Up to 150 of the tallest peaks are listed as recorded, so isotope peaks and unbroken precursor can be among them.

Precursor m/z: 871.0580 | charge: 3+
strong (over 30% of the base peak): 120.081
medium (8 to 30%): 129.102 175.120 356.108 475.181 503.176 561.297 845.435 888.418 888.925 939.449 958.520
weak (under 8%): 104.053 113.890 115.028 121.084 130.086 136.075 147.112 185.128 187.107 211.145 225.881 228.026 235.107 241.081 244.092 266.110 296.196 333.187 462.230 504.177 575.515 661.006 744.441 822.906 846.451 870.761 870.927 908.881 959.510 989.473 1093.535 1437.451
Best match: (pyro)-QEDFMTTMDANEEKINAVVETGR (confidence 99%)
PTMs: cyclisation to pyroglutamate on the N-terminus
Calculated mass: 2610.1578 Da
Error: -2.1 ppm
Explained intensity: 70%
Protein match: Spectrin beta chain, non-erythrocytic 1 (SPTBN1, Q01082)
Protein positions: 1211-1233
Peaks accounted for: 104.053: imm M | 120.081: imm F | 121.084: imm F M+1 | 175.120: y1 | 241.081: b2 | 244.092: internal-NE | 333.187: y3 | 356.108: b3 | 462.230: y4 | 475.181: a4 | 503.176: b4 | 504.177: b4 M+1 | 561.297: y5 | 822.906: y15++ | 845.435: y8 | 888.418: y16++ | 888.925: y16++ M+1 | 958.520: y9 | 989.473: y18++

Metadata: Species: Homo sapiens. Sample details: run type: fraction series; material: post-mortem brain tissue; clinical group: dementia; fraction: ERLIC fraction 13. Proteolytic enzyme: trypsin. Fragmentation method: HCD.